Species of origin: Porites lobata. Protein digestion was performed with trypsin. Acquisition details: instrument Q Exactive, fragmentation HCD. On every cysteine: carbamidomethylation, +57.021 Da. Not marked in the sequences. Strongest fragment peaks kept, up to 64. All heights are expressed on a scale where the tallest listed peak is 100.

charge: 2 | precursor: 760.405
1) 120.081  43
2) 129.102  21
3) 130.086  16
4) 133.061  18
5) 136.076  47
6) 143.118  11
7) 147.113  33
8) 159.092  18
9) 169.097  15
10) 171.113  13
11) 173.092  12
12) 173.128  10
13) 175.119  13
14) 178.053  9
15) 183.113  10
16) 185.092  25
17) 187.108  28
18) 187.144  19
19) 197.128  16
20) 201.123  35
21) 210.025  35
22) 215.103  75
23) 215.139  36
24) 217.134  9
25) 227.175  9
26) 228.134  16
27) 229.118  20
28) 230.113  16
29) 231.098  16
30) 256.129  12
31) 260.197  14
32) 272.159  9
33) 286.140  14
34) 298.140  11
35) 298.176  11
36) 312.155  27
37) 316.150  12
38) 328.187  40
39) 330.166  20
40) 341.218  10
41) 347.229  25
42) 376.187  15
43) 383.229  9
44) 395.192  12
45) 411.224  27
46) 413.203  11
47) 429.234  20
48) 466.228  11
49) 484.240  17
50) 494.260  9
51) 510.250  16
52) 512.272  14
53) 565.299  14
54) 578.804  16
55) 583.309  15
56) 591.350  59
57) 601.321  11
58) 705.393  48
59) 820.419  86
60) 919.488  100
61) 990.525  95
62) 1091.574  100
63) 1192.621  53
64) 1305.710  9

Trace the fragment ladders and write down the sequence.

For the precursor at m/z 760.405 in charge state 2+, the neutral mass is 1518.795 Da.

y ions read from the C-terminal end; the starting point is water plus a proton (19.018):
y1 147.113: +128.095 = K
y2 260.197: +113.084 = L/I
y3 347.229: +87.032 = S
y5 591.350: +244.121 = tentatively F + P, or L/I + M, order unknown
y6 705.393: +114.043 = N
y7 820.419: +115.026 = D
y8 919.488: +99.069 = V
y9 990.525: +71.037 = A
y10 1091.574: +101.049 = T
y11 1192.621: +101.047 = T
y12 1305.710: +113.089 = L/I
How far from the last y ion to MH+? 214.09 = tentatively D + V, order unknown

b series, reading in from the N-terminus, initial value a proton (1.007):
b2 215.103: +214.096 = tentatively D + V, order unknown
b3 328.187: +113.084 = L/I
b4 429.234: +101.047 = T
b6 601.321: +172.087 = tentatively A + T, order unknown

Sequence with mass gaps: <gap 214.096>LTTAVDN<gap 244.121>SLK. Mass does not tell L from I, so L stands for either.

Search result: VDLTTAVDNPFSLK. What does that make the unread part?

214.096: VD, 214.095 by calculation
244.121: PF, 244.121 by calculation
The peptide's calculated mass is 1518.793 Da.

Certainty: very high
Explained peaks:
y1 147.113
y2 260.197
y3 347.229
y5 591.350
y6 705.393
y7 820.419
y8 919.488
y9 990.525
y10 1091.574
y11 1192.621
y12 1305.710
b2 215.103
b3 328.187
b4 429.234
b6 601.321
y1-H2O 129.102
y1-NH3 130.086
b4-H2O 411.224
b5-H2O 512.272
b6-H2O 583.309
a2 187.108
AV-CO internal 143.118
AV internal 171.113
TA internal 173.092
SL-CO internal 173.128
SL-H2O internal 183.113
LT-CO internal 187.144
LT-H2O internal 197.128
SL internal 201.123
LT internal 215.139
DL internal 229.118
TAV internal 272.159
AVD internal 286.140
DLT-H2O internal 312.155
DLT internal 330.166
imm(F) 120.081